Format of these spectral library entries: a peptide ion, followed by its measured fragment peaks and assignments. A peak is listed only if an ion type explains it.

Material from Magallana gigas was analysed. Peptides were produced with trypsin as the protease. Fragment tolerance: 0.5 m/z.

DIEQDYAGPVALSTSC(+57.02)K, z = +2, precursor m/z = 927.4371
<pre>
582.24 ; intensité 29 "y5"
695.40 ; intensité 23 "y6"
736.32 ; intensité 28 "a6"
747.41 ; intensité 13 "b6-NH3"
764.49 ; intensité 18 "b6"
766.43 ; intensité 31 "y7"
813.68 ; intensité 22 "y15 2+"
835.41 ; intensité 43 "b7"
836.43 ; intensité 19 "b7 M+1"
874.45 ; intensité 19 "b8-H2O"
892.23 ; intensité 32 "b8"
893.30 ; intensité 14 "b8 M+1"
962.44 ; intensité 33 "y9"
1019.47 ; intensité 100 "y10"
1020.47 ; intensité 55 "y10 M+1"
1088.46 ; intensité 15 "b10"
1090.51 ; intensité 41 "y11"
1091.54 ; intensité 21 "y11 M+1"
1159.38 ; intensité 20 "b11"
1253.60 ; intensité 22 "y12"
1272.60 ; intensité 19 "b12"
</pre>
Reliability: firm

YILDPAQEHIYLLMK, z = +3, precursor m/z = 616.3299
<pre>
249.21 ; intensité 12 "a2"
277.22 ; intensité 9 "b2"
505.28 ; intensité 3 "b4"
506.28 ; intensité 1 "b4 M+1"
672.21 ; intensité 26 "y11 2+ or b11 2+"
729.73 ; intensité 14 "y12 2+"
786.28 ; intensité 100 "y13 2+"
</pre>
Reliability: firm

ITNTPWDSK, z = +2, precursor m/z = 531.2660
<pre>
187.10 ; intensité 4 "a2"
215.10 ; intensité 8 "b2"
234.24 ; intensité 7 "y2"
349.22 ; intensité 2 "y3"
412.31 ; intensité 3 "b4-H2O"
430.31 ; intensité 10 "b4"
431.50 ; intensité 2 "b4 M+1"
474.85 ; intensité 3 "y8 2+"
522.36 ; intensité 100 "prec-H2O 2+"
632.32 ; intensité 24 "y5"
633.34 ; intensité 7 "y5 M+1"
733.39 ; intensité 8 "y6"
734.35 ; intensité 3 "y6 M+1"
810.33 ; intensité 3 "b7-H2O"
828.38 ; intensité 10 "b7"
847.39 ; intensité 37 "y7"
848.41 ; intensité 14 "y7 M+1"
948.44 ; intensité 5 "y8"
949.41 ; intensité 3 "y8 M+1"
</pre>
Reliability: firm

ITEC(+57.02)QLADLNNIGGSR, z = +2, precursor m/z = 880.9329
<pre>
376.28 ; intensité 42 "y4"
489.32 ; intensité 18 "y5"
603.37 ; intensité 28 "y6"
632.32 ; intensité 15 "b5"
709.39 ; intensité 17 "y13 2+"
717.43 ; intensité 79 "y7"
718.45 ; intensité 26 "y7 M+1"
727.35 ; intensité 16 "b6-H2O"
745.43 ; intensité 23 "b6"
798.53 ; intensité 13 "b7-H2O"
830.49 ; intensité 45 "y8"
831.48 ; intensité 14 "y8 M+1"
871.76 ; intensité 36 "prec-H2O 2+"
913.48 ; intensité 12 "b8-H2O"
931.44 ; intensité 25 "b8"
945.53 ; intensité 99 "y9"
946.50 ; intensité 28 "y9 M+1"
1016.55 ; intensité 100 "y10"
1017.51 ; intensité 35 "y10 M+1"
1044.42 ; intensité 27 "b9"
1045.39 ; intensité 16 "b9 M+1"
1129.61 ; intensité 34 "y11"
1130.64 ; intensité 21 "y11 M+1"
1158.55 ; intensité 13 "b10"
1257.75 ; intensité 14 "y12"
1385.64 ; intensité 33 "b12"
1386.70 ; intensité 18 "b12 M+1"
</pre>
Reliability: firm